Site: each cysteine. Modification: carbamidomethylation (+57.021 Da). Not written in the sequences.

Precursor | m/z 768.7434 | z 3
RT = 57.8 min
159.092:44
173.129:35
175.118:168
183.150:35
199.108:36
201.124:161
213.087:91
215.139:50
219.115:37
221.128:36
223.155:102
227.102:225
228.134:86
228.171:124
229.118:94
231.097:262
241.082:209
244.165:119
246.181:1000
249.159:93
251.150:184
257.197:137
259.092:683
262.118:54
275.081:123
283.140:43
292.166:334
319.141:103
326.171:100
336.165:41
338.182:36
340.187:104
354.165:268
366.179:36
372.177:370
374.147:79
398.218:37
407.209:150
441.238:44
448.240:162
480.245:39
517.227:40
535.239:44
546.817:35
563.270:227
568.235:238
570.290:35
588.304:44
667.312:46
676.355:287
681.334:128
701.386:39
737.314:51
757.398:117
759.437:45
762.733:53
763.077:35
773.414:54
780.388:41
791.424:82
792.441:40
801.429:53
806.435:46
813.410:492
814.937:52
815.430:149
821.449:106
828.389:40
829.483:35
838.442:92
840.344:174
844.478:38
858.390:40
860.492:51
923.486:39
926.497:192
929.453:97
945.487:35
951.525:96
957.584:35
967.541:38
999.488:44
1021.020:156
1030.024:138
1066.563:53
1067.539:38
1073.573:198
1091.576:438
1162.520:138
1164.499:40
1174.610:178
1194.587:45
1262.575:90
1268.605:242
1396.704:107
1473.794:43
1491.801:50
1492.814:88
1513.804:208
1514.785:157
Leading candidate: EELYKKPEITFLHIDSDVK, 99%
PTMs: none
Theoretical neutral mass: 2303.2049 Da
Precursor mass error: +1.5 ppm
Share of listed intensity explained: 60%
Bonds covered: 12 of 18
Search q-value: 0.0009
Peptide ends: one end was not made by the enzyme
Labelled peaks:
| m/z | ion |
|---|---|
| 246.181 | y2 |
| 448.240 | y4 |
| 563.270 | y5 |
| 676.355 | y6 |
| 813.410 | y7 |
| 407.209 | y7++ |
| 926.497 | y8 |
| 1174.610 | y10 |
| 757.398 | y13++ |
| 821.449 | y14++ |
| 259.092 | b2 |
| 372.177 | b3 |
| 535.239 | b4 |
| 791.424 | b6 |
| 1491.801 | b12 |
| 814.937 | b13++ |
| 1030.024 | b17++ |
| 228.171 | y2-H2O |
| 241.082 | b2-H2O |
| 354.165 | b3-H2O |
| 517.227 | b4-H2O |
| 773.414 | b6-H2O |
| 1473.794 | b12-H2O |
| 1021.020 | b17-H2O++ |
| 231.097 | a2 |
| 762.733 | prec-H2O+++ |
| 199.108 | int(PE-CO) |
| 201.124 | int(ID-CO) |
| 215.139 | int(IT) |
| 223.155 | int(LH-CO) |
| 227.102 | int(PE) |
| 229.118 | int(ID) |
| 251.150 | int(LH) |
| 257.197 | int(KK) |
| 292.166 | int(YK) |
| 340.187 | int(PEI) |
| 366.179 | int(HID) |
| 398.218 | int(FLH) |
| 441.238 | int(PEIT) |
| 588.304 | int(PEITF) |
| 701.386 | int(PEITFL) |
| 1492.814 | b12 M+1 |

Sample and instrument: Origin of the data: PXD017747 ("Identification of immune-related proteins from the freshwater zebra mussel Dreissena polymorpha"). The specimen is from Dreissena polymorpha. The protease used was trypsin. Measurements were performed with Q Exactive HF as the instrument.